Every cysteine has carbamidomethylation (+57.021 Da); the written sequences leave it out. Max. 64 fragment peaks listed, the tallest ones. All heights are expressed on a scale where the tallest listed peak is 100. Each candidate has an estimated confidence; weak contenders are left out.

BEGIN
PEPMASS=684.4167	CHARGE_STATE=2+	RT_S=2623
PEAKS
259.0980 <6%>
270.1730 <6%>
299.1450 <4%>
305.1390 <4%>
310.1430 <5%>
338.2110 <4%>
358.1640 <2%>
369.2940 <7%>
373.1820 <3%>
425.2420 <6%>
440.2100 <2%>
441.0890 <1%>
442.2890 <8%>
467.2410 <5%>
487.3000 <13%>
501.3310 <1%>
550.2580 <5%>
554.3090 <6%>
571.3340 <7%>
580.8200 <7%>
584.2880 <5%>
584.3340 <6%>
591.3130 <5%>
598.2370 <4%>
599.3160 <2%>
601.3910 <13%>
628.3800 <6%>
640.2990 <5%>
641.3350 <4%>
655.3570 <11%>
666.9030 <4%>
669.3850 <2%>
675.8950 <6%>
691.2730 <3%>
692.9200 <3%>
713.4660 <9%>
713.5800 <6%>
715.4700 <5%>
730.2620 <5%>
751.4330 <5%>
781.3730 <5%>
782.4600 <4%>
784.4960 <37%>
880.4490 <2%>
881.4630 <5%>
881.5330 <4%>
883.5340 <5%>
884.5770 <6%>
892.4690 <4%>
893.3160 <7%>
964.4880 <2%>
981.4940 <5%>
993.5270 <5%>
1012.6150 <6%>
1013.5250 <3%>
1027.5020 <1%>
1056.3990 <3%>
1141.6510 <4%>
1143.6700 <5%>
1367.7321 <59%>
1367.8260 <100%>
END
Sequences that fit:
#1 ILEEVAIIPSKR 99%
PTMs: none
Chemical formula: C62H110N16O18
Monoisotopic mass: 1366.8184 Da
Mass error: +0.3 ppm
Intensity explained: 46%
Backbone bonds with an ion: 6 of 11
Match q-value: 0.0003
Residues the ladder does not order: P9-R12
Ions assigned: 338.2110: b3-H2O+, 442.2890: y8++, 467.2410: b4-H2O+, 487.3000: y4+, 571.3340: y10++, 584.3340: b5+, 655.3570: b6+, 675.8950: p-NH3++, 713.4660: y6+, 784.4960: y7+, 881.5330: b8+, 1012.6150: y9+, 1141.6510: y10+, 1367.8260: p+

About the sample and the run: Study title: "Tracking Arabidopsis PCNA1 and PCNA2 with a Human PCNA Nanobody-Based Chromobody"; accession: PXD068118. Species sampled: Arabidopsis thaliana. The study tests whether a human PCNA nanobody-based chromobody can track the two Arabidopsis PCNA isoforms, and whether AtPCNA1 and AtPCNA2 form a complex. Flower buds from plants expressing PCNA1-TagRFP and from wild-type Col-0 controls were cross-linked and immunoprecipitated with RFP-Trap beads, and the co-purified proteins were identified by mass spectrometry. Sample details: material: flower buds; treatment: pull-down with RFP-Trap; extract: formaldehyde cross-linked RFP-Trap immunoprecipitate. Peptides were generated by digestion with trypsin. The mass spectrometer used for acquisition was timsTOF Pro 2.